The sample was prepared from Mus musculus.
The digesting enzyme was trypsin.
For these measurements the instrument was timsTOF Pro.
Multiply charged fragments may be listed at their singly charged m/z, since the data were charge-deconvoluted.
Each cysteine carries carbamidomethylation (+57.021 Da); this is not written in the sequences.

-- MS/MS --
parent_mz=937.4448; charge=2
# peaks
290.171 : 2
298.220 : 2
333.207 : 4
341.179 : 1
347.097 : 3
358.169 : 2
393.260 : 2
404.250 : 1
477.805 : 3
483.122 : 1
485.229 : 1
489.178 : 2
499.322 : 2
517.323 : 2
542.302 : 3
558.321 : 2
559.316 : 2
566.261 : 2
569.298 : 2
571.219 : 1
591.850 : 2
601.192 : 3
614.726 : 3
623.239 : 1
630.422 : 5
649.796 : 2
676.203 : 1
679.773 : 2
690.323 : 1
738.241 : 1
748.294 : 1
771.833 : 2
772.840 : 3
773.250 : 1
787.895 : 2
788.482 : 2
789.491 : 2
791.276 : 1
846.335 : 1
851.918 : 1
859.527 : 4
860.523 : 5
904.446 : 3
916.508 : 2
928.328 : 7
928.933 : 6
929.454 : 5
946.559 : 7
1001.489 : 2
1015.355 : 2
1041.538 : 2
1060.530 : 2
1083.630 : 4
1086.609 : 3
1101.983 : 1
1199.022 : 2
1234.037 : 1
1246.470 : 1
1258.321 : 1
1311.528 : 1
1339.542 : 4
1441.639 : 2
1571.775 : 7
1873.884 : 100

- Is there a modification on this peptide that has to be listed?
  Yes, it carries acetylation on the N-terminus.

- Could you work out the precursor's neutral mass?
  The calculation (m/z − 1.00728) × 2 returns 1872.875 Da.

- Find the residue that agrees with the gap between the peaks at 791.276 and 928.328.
  Measured gap 137.052 versus residue mass 137.059: a match to histidine (H).

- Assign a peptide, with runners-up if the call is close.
  (+42.01)-MEDCNVHSAASILASVK, 0.99

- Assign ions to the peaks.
  333.207: y3
404.250: y4
489.178: int(DCNV)
499.322: y5-H2O
542.302: y11^2
591.850: y12^2
630.422: y6
773.250: b6-H2O
788.482: y8
791.276: b6
859.527: y9
928.328: b7
928.933: prec-NH3^2
946.559: y10
1015.355: b8
1083.630: y11
1339.542: b12-H2O
1571.775: y15
1873.884: prec

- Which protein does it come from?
  Splicing regulator ARVCF (Arvcf, P98203), residues 1 to 17.

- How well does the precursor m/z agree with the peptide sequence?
  The error is +2.2 ppm, given a calculated m/z of 937.4428.

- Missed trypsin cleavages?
  Missed cleavages: none.